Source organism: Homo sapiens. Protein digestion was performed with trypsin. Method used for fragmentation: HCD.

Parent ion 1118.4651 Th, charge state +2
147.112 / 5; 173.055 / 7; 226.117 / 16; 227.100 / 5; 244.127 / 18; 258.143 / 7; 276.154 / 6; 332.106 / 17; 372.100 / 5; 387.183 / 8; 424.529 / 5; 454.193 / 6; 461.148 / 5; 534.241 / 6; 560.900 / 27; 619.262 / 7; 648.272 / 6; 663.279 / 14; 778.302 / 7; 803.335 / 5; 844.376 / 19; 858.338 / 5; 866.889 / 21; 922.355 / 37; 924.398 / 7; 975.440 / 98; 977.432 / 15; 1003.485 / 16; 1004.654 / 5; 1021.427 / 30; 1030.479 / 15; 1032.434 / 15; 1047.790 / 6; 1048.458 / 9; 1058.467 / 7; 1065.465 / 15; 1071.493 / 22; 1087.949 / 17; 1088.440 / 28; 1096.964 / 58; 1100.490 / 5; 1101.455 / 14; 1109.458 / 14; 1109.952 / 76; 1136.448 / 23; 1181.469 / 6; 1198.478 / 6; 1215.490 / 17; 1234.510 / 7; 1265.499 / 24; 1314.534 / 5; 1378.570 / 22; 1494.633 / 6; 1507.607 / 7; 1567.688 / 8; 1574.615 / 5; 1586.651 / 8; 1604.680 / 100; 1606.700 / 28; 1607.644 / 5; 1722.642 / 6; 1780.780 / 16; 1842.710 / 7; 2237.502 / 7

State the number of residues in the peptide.
It has 19 residues.

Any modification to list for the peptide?
Yes. Modification list: carbamylation on the N-terminus.

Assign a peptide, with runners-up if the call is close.
[Carbamyl]-ESEDKPEIEDVGSDEEEEK - 0.99

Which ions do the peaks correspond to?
{"147.112": "y1", "276.154": "y2", "534.241": "y4", "663.279": "y5", "778.302": "y6", "922.355": "y8", "1021.427": "y9", "1136.448": "y10", "1265.499": "y11", "1378.570": "y12", "1507.607": "y13", "1604.680": "y14", "866.889": "y15 2+", "924.398": "y16 2+", "1032.434": "y18 2+", "173.055": "b1", "858.338": "b7", "1215.490": "b10", "258.143": "y2-H2O", "387.183": "y3-H2O", "1586.651": "y14-H2O", "1198.478": "b10-NH3", "1109.458": "parent-H2O 2+", "1109.952": "parent-NH3 2+", "227.100": "int. PE", "244.127": "int. DK", "332.106": "int. SED", "461.148": "int. SDEE"}

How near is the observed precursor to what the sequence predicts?
The mass error is -1.3 ppm, as the calculated m/z is 1118.4666.

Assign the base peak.
For m/z 1604.680, the assignment is y14: the last 14 residues (PEIEDVGSDEEEEK), charge 1+.

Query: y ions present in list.
y1, y2, y4, y5, y6, y8, y9, y10, y11, y12, y13, y14, y15, y16 and y18.